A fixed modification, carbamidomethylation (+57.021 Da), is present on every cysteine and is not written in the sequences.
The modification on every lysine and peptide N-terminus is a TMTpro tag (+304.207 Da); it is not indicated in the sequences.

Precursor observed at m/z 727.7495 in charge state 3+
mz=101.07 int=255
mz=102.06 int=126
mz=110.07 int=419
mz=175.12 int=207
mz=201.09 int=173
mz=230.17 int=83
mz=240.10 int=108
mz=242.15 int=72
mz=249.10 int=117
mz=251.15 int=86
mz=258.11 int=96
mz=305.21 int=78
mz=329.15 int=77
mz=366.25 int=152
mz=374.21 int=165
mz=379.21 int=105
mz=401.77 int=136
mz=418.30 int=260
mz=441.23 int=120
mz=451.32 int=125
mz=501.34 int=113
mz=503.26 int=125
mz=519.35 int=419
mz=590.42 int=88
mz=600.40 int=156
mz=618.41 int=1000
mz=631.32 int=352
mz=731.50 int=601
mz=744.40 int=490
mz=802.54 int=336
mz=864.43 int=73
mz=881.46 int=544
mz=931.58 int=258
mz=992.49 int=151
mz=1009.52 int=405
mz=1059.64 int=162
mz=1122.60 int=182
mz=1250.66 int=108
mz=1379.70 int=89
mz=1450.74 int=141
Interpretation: LTVIAEQIQHLQEQAR
Match confidence: 99%
Modifications: only the fixed ones; Molecular formula: C89[13C]7H162N26[15N]2O29; Error: +1.3 ppm; Matched intensity: 93%; Protein: Uncharacterized protein C1orf50 (C1orf50, Q9BV19); Residues: 78-93; Neutral mass: 2180.227 Da; Order not shown by the fragments: Q14-A15
Peak assignments:
mz=101.07 int=255 (imm Q)
mz=102.06 int=126 (imm E)
mz=110.07 int=419 (imm H)
mz=175.12 int=207 (y_1)
mz=201.09 int=173 (internal AE)
mz=230.17 int=83 (?)
mz=240.10 int=108 (internal EQ-H2O)
mz=242.15 int=72 (internal QI)
mz=249.10 int=117 (?)
mz=251.15 int=86 (internal HL)
mz=258.11 int=96 (internal EQ)
mz=305.21 int=78 (tag ion)
mz=329.15 int=77 (internal AEQ)
mz=366.25 int=152 (?)
mz=374.21 int=165 (y_3)
mz=379.21 int=105 (internal IQH)
mz=401.77 int=136 (?)
mz=418.30 int=260 (b_1)
mz=441.23 int=120 (y_7++)
mz=451.32 int=125 (?)
mz=501.34 int=113 (b_2-H2O)
mz=503.26 int=125 (y_4)
mz=519.35 int=419 (b_2)
mz=590.42 int=88 (a_3)
mz=600.40 int=156 (b_3-H2O)
mz=618.41 int=1000 (b_3)
mz=631.32 int=352 (y_5)
mz=731.50 int=601 (b_4)
mz=744.40 int=490 (y_6)
mz=802.54 int=336 (b_5)
mz=864.43 int=73 (y_7-NH3)
mz=881.46 int=544 (y_7)
mz=931.58 int=258 (b_6)
mz=992.49 int=151 (y_8-NH3)
mz=1009.52 int=405 (y_8)
mz=1059.64 int=162 (b_7)
mz=1122.60 int=182 (y_9)
mz=1250.66 int=108 (y_10)
mz=1379.70 int=89 (y_11)
mz=1450.74 int=141 (y_12)

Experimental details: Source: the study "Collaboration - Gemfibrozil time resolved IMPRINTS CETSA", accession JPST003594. Source species: Homo sapiens. Protease for the digest: trypsin. Fragmentation: HCD; instrument: Q Exactive.